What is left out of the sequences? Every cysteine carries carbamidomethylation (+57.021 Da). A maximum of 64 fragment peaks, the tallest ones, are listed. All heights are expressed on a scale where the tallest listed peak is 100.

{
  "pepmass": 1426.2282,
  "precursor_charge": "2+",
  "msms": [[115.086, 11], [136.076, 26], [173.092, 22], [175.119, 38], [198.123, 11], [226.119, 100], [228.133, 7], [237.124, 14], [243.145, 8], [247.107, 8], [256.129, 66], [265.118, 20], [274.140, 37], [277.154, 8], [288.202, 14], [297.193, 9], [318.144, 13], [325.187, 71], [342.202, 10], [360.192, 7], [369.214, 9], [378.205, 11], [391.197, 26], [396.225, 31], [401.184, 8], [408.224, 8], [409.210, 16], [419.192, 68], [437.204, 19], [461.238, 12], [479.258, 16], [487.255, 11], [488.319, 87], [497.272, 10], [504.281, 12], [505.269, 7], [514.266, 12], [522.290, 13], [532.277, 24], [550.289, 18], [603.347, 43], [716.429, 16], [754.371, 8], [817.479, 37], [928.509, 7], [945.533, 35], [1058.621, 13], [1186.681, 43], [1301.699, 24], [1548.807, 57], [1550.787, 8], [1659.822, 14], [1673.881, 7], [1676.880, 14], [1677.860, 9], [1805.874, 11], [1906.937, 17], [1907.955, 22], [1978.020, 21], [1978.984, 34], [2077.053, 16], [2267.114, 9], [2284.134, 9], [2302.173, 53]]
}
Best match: TATYLPQVATEQGW[Trp->Kynurenin]DQIQTIDSLLR (90%)
Backbone bonds with an ion: 17 of 24
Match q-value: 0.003
Neutral mass: 2850.442 Da
Stretches of unproven order: T1-A2, P6-Q7, V8-E11, G13-W14, S22-L23
Assignments:
226.119 PQ internal
488.319 y4
325.187 PQV internal
419.192 b4-H2O
256.129 b3-H2O
1548.807 y13
2302.173 y20
603.347 y5
1186.681 y10
175.119 y1
274.140 b3
817.479 y7
945.533 y8
396.225 PQVA internal
136.076 immonium Y
1301.699 y11
532.277 b5-H2O
173.092 b2
1907.955 b17 iso1
265.118 TY internal
437.204 b4
550.289 b5
1906.937 b17
409.210 a4
2077.053 y18
716.429 y6
237.124 TY-CO internal
1659.822 y14-NH3
1676.880 y14
288.202 y2
522.290 a5
1058.621 y9
378.205 TYL internal
198.123 PQ-CO internal
497.272 PQVAT internal
2284.134 y20-H2O
247.107 TY-H2O internal
277.154 YL internal
360.192 TYL-H2O internal
928.509 y8-NH3
228.133 QV internal

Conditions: Organisms in this study: Spodoptera frugiperda and Trichoplusia ni. Recorded for this sample: strain: Sf21; material: cells; extract: tryptic peptides, high pH reversed-phase prefractionated; method: MaxQuant Andromeda peak list, HCD FTMS. Proteolysis was carried out with trypsin. Processing: isotope clusters collapsed and converted to charge 1; other peaks left as measured.